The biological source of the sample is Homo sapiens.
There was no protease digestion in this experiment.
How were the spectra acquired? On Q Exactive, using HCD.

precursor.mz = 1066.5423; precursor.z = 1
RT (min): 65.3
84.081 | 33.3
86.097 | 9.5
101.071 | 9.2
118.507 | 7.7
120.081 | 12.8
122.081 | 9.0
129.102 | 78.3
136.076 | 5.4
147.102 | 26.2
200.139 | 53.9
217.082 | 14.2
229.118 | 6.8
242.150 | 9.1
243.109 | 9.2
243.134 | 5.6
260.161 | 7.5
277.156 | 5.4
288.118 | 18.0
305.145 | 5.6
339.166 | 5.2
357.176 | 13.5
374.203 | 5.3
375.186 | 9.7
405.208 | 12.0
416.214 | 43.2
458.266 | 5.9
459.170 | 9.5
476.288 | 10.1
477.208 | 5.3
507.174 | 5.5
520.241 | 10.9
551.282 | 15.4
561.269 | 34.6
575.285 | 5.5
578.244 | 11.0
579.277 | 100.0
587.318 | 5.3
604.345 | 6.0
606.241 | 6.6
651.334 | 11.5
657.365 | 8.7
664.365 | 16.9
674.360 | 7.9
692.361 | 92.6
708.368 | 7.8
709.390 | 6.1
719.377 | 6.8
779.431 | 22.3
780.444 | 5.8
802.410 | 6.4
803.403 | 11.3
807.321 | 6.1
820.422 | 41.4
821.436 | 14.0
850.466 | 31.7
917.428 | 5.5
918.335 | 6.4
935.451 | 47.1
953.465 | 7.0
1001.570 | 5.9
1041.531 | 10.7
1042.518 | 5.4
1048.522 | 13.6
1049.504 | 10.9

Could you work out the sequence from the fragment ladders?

The 1+ precursor ion, m/z 1066.5423, has neutral mass 1065.535 Da.

y series, read from the C-terminus, beginning at water plus a proton (19.018):
y 375.186: +356.168 = a gap that this step does not resolve
y 651.334: +276.148 = perhaps L/I + Y (order unknown)
y 779.431: +128.097 = K
y 850.466: +71.035 = A
From: last y ion; to: whole peptide (MH+); difference: 216.08 = perhaps C + L/I, or D + T, or E + S (order unknown)

b series, read from the N-terminus, starting from a proton (1.007):
b2 217.082: +216.075 = perhaps C + L/I, or D + T, or E + S (order unknown)
b3 288.118: +71.036 = A
b4 416.214: +128.096 = K
b5 579.277: +163.063 = Y
b6 692.361: +113.084 = L/I
b7 820.422: +128.061 = Q
b8 935.451: +115.029 = D
From the last b ion to the whole peptide (MH+ - H2O): 113.08 = L/I

These steps get as far as <gap 216.075>AKYLQDL, leaving the gaps open. Leu and Ile weigh the same, so both are written L.

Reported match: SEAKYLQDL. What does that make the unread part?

216.075 = SE (calculated 216.075)
Peptide mass: 1065.534 Da (calculated).

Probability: 0.99
Peaks accounted for: 84.081 -> Imm-K-NH3, 86.097 -> Imm-L/I, 101.071 -> Imm-Q, 136.076 -> Imm-Y, 200.139 -> internal-AK, 217.082 -> b2, 229.118 -> y2-H2O, 242.150 -> internal-LQ, 277.156 -> internal-YL, 288.118 -> b3, 357.176 -> y3-H2O, 375.186 -> y3, 416.214 -> b4, 476.288 -> internal-AKYL, 520.241 -> internal-YLQD, 551.282 -> a5, 561.269 -> b5-H2O, 579.277 -> b5, 651.334 -> y5, 664.365 -> a6, 692.361 -> b6, 779.431 -> y6, 802.410 -> b7-H2O, 820.422 -> b7, 850.466 -> y7, 917.428 -> b8-H2O, 935.451 -> b8, 1048.522 -> prec-H2O